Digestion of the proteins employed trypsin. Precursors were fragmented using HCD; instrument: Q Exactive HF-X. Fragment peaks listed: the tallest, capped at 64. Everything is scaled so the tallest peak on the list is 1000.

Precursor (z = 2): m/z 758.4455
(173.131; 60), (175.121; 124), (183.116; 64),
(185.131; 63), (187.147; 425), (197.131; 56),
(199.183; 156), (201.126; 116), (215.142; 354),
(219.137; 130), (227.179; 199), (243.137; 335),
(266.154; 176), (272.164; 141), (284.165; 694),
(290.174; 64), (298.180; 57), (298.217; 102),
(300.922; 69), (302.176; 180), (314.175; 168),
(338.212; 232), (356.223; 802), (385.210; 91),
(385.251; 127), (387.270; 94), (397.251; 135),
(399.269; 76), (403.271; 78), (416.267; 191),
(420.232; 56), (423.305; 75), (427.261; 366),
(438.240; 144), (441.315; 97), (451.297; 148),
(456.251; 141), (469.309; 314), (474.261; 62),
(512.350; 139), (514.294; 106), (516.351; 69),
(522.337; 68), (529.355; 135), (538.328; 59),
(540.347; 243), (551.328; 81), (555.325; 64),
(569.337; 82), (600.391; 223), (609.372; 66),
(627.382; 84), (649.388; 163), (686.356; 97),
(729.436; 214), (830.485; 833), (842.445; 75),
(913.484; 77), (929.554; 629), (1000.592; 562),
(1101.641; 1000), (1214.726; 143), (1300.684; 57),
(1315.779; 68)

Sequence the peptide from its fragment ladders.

A neutral mass of 1514.876 Da follows from the precursor at m/z 758.4455 with charge 2+.

y series, read from the C-terminus, starting from water plus a proton (19.018):
y1 175.121: +156.103 = R
y3 416.267: +241.146 = possibly L/I + Q
y4 529.355: +113.088 = L/I
y5 600.391: +71.036 = A
y6 729.436: +129.045 = E
y7 830.485: +101.049 = T
y8 929.554: +99.069 = V
y9 1000.592: +71.038 = A
y10 1101.641: +101.049 = T
y11 1214.726: +113.085 = L/I
y12 1315.779: +101.053 = T
The whole peptide (MH+) lies 200.10 above the last y ion, matching possibly L/I + S, or T + V

The b-ion series, read from the N-terminus, with a start of 1.007 (one proton):
b2 201.126: +200.119 = possibly L/I + S, or T + V
b3 302.176: +101.050 = T

Putting the steps together: [gap 200.119]TLTAVTEAL[gap 241.146]R. This is not a full sequence. L is written for L/I.

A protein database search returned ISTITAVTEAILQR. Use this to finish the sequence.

200.119: IS, 200.116 by calculation
241.146: LQ, 241.143 by calculation
Its calculated mass is 1514.867 Da, and the precursor gives 1514.876.

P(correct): 90%
Peak identities: a2 (173.131), y1 (175.121), b2-H2O (183.116), int. AI (185.131), int. TI-CO (187.147), int. TI-H2O (197.131), int. IL-CO (199.183), b2 (201.126), int. TI (215.142), int. IL (227.179), int. TAV (272.164), b3-H2O (284.165), int. AIL (298.217), b3 (302.176), int. EAI (314.175), int. ITAV (385.251), b4-H2O (397.251), y3 (416.267), int. EAIL (427.261), y4 (529.355), y10++ (551.328), b6-H2O (569.337), y5 (600.391), y12-H2O++ (649.388), y6 (729.436), y7 (830.485), y8 (929.554), y9 (1000.592), y10 (1101.641), y11 (1214.726), y12 (1315.779)